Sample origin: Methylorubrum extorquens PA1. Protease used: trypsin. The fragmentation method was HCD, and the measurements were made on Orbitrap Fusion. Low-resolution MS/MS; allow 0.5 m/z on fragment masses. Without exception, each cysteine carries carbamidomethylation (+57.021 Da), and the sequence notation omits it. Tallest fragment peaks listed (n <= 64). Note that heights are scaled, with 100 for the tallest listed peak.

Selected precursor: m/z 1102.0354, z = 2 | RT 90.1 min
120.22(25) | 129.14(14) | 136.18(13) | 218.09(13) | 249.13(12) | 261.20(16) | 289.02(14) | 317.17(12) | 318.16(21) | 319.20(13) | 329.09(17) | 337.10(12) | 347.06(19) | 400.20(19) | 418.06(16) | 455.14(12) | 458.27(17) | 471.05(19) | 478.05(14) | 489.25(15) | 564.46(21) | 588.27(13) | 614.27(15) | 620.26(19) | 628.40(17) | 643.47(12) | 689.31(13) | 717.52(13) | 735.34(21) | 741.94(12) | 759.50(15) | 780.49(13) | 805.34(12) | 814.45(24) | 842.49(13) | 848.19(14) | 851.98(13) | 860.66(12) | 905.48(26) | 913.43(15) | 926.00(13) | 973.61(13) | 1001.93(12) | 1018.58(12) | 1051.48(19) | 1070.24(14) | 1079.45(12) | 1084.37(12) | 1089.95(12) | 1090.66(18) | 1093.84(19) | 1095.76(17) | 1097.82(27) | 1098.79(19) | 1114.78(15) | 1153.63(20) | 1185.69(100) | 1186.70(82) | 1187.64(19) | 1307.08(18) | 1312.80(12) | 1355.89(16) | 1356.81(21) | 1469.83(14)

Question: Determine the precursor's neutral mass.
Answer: M = (m/z − 1.00728) × 2 = 2202.056 Da.

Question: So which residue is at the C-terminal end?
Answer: That is lysine (K).

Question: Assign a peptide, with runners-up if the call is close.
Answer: MEGCAADLGIPDLTLEEAVAK (confidence 0.99)

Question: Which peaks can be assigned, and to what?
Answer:
129.14: y1-H2O
218.09: y2
261.20: b2
317.17: y3
318.16: b3
478.05: b4
620.26: b6
628.40: y6-H2O
735.34: b7
759.50: y7
842.49: y8-H2O
860.66: y8
905.48: b9
973.61: y9
1018.58: b10
1185.69: y11
1186.70: y11 13C
1355.89: y13

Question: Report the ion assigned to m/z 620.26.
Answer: The peak at m/z 620.26 belongs to b6, i.e. the first 6 residues (MEGCAA), charge 1+.

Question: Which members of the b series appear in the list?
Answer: b2, b3, b4, b6, b7, b9 and b10.

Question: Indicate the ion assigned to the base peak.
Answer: The signal at m/z 1185.69 is annotated y11: the last 11 residues (PDLTLEEAVAK), charge 1+.